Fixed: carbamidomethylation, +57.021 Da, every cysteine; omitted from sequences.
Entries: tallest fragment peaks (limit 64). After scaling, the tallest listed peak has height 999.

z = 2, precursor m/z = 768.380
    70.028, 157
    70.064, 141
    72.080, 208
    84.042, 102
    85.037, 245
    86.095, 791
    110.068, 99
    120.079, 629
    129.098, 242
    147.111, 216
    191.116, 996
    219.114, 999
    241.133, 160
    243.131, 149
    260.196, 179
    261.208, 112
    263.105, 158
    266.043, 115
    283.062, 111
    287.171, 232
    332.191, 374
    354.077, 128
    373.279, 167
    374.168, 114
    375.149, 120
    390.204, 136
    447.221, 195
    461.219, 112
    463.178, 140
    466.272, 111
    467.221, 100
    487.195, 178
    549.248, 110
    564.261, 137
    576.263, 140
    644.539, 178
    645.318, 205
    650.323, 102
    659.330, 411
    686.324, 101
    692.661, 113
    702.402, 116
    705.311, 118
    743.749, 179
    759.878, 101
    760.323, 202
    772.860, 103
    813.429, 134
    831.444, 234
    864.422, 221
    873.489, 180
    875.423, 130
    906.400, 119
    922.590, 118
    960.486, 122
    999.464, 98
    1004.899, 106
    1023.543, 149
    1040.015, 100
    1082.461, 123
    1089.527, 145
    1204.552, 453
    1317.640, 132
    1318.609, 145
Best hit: AFIDEEEAEELLK [confident, 99%]
Mods: none
Monoisotopic mass: 1534.7403 Da
Bond coverage: 9 of 12
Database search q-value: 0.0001
Source protein: RAN GTPase-activating protein 1 (L484_025069, W9QKM4)
Protein positions: 607-619
Observed mass: 1534.745 Da
Assigned peaks: Imm-L/I at 86.10, Imm-F at 120.08, y1 at 147.11, a2 at 191.12, b2 at 219.11, internal EL at 243.13, y2 at 260.20, b3 at 332.19, y3 at 373.28, b4 at 447.22, b5 at 576.26, y11-H2O^2 at 650.32, y11^2 at 659.33, y6 at 702.40, b6 at 705.31, y7-H2O at 813.43, y7 at 831.44, y8 at 960.49, y9 at 1089.53, y10 at 1204.55, y11 at 1317.64

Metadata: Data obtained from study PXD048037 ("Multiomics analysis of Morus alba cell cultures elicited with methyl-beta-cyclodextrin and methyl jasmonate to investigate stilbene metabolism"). Taxonomy: Morus alba. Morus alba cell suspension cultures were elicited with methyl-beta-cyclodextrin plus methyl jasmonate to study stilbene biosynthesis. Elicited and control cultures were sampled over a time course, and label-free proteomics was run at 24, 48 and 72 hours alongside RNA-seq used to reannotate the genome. Recorded for this sample: material: suspension culture cells; extract: total protein, phenol extraction, tryptic digest. The protease used was trypsin. For these measurements the instrument was 6550 iFunnel Q-TOF LC/MS and fragmentation was done by CID.